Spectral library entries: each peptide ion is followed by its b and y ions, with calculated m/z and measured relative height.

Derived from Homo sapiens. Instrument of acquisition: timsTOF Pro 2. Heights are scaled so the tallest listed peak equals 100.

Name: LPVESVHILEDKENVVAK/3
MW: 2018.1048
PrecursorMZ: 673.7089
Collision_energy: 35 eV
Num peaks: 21
317.218 75 y3
438.253 86 b8 2+
451.751 93 y8 2+
526.287 40 b5
530.330 71 y5
572.814 89 y10 2+
625.356 45 b6
659.372 49 y6
697.886 53 y12 2+
762.414 55 b7
787.467 55 y7
790.936 79 y14 2+
851.954 13 b15 2+
855.457 100 y15 2+
875.499 39 b8
902.494 23 y8
904.991 57 y16 2+
953.518 47 y17 2+
1031.537 50 y9
1144.621 38 y10
1394.764 64 y12

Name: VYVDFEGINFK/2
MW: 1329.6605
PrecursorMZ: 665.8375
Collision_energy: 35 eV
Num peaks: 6
408.224 73 y3
578.330 55 y5
854.441 47 y7
969.468 53 y8
1068.536 47 y9
1231.599 100 y10

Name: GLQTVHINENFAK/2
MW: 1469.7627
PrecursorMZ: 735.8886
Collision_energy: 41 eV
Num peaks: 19
299.171 27 b3
365.218 25 y3
400.219 41 b4
479.261 41 y4
499.287 20 b5
608.304 29 y5
636.346 70 b6
722.347 100 y6
749.430 24 b7
835.431 64 y7
863.473 31 b8
972.490 88 y8
992.516 51 b9
1071.558 6 y9
1106.559 16 b10
1172.606 34 y10
1253.627 14 b11
1300.664 23 y11
1324.664 17 b12

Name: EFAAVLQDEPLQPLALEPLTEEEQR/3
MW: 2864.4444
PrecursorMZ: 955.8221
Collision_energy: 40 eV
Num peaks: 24
277.118 39 b2
419.193 32 b4
432.220 39 y3
452.722 56 y7 2+
501.249 46 y8 2+
518.261 32 b5
561.263 26 y4
622.312 41 y10 2+
631.345 48 b6
690.305 9 y5
714.372 33 y12 2+
759.404 26 b7
762.899 72 y13 2+
791.353 20 y6
874.430 28 b8
904.437 25 y7
1001.490 100 y8
1003.473 41 b9
1130.532 57 y9
1213.610 14 b11
1243.616 39 y10
1314.654 14 y11
1341.668 20 b12
1524.790 21 y13

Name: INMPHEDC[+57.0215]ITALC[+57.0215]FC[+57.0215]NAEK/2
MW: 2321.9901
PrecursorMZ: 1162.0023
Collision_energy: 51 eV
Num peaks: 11
347.193 76 y3
621.266 59 y5
722.329 75 b6
768.334 100 y6
837.356 48 b7
1041.449 9 y8
1110.471 55 b9
1112.486 43 y9
1211.518 45 b10
1213.534 40 y10
1326.618 28 y11